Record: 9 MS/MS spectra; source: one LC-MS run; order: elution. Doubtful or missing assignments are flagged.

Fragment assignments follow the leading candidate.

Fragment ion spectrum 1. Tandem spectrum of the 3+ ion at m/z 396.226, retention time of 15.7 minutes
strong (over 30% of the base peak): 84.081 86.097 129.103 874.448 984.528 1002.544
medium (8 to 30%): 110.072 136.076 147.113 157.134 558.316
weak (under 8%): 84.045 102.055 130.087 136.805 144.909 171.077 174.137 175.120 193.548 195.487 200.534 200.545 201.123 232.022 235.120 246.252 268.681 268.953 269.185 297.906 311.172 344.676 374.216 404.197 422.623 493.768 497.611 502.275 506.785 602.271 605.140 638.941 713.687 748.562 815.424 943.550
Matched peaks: none
Interpretation: not identified

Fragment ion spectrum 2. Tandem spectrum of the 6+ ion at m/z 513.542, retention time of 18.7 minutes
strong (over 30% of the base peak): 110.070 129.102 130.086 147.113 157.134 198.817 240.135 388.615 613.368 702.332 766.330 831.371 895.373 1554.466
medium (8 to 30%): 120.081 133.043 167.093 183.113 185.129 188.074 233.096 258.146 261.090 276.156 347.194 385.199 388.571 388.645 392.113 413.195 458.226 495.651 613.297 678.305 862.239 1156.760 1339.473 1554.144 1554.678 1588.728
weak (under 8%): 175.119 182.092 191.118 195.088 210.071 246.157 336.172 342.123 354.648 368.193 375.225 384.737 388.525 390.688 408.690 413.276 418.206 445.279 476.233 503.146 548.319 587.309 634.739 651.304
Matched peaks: none
Interpretation: unknown

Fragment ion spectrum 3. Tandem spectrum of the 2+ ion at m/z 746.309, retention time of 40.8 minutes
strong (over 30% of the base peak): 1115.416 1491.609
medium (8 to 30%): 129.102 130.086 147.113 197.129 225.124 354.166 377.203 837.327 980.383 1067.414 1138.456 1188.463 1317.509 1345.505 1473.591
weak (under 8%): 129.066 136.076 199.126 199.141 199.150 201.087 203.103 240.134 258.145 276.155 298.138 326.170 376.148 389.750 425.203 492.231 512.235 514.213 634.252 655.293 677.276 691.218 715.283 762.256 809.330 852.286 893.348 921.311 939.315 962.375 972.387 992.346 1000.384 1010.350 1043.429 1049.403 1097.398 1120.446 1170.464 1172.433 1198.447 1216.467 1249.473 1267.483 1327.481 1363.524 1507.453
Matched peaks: none
Interpretation: no reliable match

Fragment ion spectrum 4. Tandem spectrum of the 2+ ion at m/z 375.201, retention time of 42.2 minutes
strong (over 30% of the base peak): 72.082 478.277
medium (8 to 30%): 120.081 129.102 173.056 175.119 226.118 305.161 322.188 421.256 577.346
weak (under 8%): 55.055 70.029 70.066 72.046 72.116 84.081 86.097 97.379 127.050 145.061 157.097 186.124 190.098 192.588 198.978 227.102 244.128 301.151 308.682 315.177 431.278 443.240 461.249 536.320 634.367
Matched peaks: none
Interpretation: no confident match

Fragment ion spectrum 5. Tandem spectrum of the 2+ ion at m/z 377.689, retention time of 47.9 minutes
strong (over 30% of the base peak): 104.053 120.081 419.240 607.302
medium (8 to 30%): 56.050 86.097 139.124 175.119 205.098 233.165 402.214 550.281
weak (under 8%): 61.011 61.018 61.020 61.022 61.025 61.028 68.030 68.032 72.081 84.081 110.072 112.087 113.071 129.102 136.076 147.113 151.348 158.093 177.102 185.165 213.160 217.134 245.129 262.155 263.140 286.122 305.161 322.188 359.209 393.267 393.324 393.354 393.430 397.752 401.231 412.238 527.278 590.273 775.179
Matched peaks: none
Interpretation: none found

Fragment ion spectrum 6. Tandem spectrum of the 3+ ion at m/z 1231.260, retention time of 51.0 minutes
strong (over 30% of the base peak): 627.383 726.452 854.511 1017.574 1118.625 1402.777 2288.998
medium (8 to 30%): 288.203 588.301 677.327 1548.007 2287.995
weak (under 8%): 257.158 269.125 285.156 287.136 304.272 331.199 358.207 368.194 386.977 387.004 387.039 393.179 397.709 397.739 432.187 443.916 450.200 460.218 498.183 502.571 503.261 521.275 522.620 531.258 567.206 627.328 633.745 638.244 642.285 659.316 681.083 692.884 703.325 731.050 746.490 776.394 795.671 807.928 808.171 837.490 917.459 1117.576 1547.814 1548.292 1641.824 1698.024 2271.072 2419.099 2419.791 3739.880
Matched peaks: none
Interpretation: none found

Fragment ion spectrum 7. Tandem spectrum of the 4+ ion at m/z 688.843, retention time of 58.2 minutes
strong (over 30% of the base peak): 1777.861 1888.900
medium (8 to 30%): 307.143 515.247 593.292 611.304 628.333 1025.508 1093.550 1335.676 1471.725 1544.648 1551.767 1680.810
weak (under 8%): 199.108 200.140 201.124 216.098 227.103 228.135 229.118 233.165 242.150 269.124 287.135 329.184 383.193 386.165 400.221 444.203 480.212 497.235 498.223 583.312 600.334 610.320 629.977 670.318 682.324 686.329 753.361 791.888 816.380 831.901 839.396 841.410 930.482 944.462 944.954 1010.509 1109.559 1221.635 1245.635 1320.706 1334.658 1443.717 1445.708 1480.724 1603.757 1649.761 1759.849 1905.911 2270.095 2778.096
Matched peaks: none
Interpretation: unknown

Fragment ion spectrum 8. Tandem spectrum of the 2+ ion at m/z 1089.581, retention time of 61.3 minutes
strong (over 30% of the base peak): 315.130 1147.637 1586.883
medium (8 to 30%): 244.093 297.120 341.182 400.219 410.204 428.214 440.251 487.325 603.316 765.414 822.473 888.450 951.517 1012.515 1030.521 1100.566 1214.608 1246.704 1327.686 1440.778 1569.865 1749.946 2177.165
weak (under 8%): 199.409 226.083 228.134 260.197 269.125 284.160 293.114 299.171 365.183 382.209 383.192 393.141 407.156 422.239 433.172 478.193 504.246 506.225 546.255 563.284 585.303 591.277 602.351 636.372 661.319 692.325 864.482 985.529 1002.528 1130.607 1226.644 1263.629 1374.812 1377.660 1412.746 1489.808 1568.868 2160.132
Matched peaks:
  260.197 y2
  487.325 y4
  602.351 y5
  765.414 y6
  864.482 y7
  951.517 y8
  1147.637 y10
  1246.704 y11
  1374.812 y12
  1586.883 y14
  1749.946 y15
  244.093 b2
  315.130 b3
  428.214 b4
  591.277 b5
  1030.521 b9
  1226.644 b11
  1412.746 b13
  1130.607 y10-NH3
  1568.868 y14-H2O
  1569.865 y14-NH3
  226.083 b2-H2O
  297.120 b3-H2O
  410.204 b4-H2O
  1012.515 b9-H2O
  400.219 a4
  563.284 a5
  1002.528 a9
  228.134 int NL
  284.160 int PVS
  299.171 int NAL
  341.182 int PDK
  393.141 int YDN
  440.251 int PDKV
  504.246 int YPDK
  506.225 int YDNL
  636.372 int PDKVPV
  661.319 int PVSVYD
Interpretation: ENALYPDKVPVSVYDNLIK isolated at M+1
Probability: 90%
Alternatives: none found
Theoretical neutral mass: 2176.1416 Da; Order not fixed by the main ion series: E1-N2, P6-D7, P10-V11, N16-L17, I18-K19

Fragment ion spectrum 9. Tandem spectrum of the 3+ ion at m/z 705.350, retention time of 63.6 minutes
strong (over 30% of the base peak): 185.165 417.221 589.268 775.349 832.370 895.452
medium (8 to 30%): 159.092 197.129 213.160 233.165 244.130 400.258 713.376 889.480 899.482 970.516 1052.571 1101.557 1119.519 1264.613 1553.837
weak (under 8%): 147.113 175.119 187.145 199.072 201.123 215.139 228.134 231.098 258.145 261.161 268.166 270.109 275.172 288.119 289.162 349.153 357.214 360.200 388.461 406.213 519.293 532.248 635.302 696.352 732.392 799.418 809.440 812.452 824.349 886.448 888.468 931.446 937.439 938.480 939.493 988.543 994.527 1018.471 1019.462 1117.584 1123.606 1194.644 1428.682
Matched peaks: none
Interpretation: no peptide assigned

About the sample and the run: Recorded for this sample: organism: Treponema phagedenis; material: cell pellet. The digestion used trypsin. The spectra were recorded on Q Exactive.